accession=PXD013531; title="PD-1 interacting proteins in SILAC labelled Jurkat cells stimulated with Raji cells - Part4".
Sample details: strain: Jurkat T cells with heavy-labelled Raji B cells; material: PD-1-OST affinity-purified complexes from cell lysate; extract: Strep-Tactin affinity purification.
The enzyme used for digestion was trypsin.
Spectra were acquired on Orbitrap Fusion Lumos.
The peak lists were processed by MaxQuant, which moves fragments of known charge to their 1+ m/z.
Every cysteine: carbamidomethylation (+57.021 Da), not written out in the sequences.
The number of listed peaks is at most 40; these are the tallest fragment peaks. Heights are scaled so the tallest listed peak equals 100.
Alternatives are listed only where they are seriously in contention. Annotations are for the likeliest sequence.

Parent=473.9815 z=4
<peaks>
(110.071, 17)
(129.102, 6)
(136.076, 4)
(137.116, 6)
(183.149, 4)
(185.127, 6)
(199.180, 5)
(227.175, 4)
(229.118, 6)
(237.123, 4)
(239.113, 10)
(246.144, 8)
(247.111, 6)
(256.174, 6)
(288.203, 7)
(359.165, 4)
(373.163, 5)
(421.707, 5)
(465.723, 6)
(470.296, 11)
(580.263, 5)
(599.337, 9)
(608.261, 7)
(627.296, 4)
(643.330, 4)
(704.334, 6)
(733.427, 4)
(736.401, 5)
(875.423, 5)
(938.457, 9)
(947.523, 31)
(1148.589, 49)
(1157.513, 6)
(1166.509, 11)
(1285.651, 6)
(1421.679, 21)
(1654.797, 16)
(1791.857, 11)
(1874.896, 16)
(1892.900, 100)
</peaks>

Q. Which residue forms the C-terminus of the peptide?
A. Arginine (R).

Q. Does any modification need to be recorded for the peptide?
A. Yes, as follows: a heavy SILAC label on R16.

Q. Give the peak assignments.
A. y1 +R[Label:13C(6)15N(4)] = 185.127; y4 +ATL = 470.296; y5 +E = 599.337; y6 +H = 736.401; y8 +SD = 938.457; y10 +PI = 1148.589; y11 +H = 1285.651; y11++ = 643.330; y14 +MTH = 1654.797; y15 +H = 1791.857; b2 +TH = 239.113; b5 +MTH = 608.261; b6++ +H = 373.163; b10 = 1157.513; a5 = 580.263; precursor = 1892.900; imm. H = 110.071

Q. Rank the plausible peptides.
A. {"THMTHHPISDHEATLR[Label:13C(6)15N(4)]": "secure, 99%"}

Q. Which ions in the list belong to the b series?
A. b2, b5, b6 and b10.